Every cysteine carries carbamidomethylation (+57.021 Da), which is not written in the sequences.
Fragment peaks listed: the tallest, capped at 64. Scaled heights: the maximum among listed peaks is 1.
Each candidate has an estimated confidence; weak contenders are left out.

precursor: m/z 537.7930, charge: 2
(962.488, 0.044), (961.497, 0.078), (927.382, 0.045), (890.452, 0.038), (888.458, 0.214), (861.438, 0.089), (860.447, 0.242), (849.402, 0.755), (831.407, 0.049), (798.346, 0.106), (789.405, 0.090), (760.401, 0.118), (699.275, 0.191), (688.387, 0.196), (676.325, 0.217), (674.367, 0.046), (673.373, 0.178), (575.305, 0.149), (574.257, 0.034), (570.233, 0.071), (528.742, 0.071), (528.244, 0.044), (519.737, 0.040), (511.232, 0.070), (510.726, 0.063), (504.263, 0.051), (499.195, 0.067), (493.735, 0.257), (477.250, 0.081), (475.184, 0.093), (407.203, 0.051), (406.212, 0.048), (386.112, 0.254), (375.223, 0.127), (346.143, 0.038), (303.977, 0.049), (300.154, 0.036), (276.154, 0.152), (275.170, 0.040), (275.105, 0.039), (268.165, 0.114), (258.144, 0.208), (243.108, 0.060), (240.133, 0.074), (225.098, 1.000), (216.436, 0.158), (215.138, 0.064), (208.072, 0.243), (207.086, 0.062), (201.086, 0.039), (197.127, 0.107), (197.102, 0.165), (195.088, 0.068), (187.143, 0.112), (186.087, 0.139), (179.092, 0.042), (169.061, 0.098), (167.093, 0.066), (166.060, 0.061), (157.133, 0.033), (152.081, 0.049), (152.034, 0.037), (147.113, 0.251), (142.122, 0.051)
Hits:
1) ITAISQNEAK (strong)
Formula: C45H79N13O17; Mass error: -0.2 ppm; Explained intensity: 16%; Bond coverage: 5 of 9; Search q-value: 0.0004; Protein match: Family with sequence similarity 169 member A (FAM169A, A0A3Q1LX85); Measured neutral mass: 1073.571 Da
Peak identities:
y1: 147.11
a2: 187.14
b2-18: 197.13
b2: 215.14
b3-18: 268.17
y6: 676.33
y7: 789.41
y8: 860.45
y9: 961.50
Another precursor seems to contribute: GQGASPVAMQK (2+), giving b2 186.09, b3 243.11, y2 275.17, y3 406.21, y4 477.25, y6 673.37, y7 760.40, y9 888.46

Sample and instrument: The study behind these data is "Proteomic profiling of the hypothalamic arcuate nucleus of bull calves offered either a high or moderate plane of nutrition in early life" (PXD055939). The analysed material came from Bos taurus. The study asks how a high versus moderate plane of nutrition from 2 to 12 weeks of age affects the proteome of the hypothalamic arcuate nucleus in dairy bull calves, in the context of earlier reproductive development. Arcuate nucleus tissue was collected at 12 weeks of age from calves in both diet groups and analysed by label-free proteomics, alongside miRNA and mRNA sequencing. Experimental condition: material: hypothalamic arcuate nucleus. The proteins had been digested by trypsin. Fragmentation: HCD; instrument: Q Exactive HF.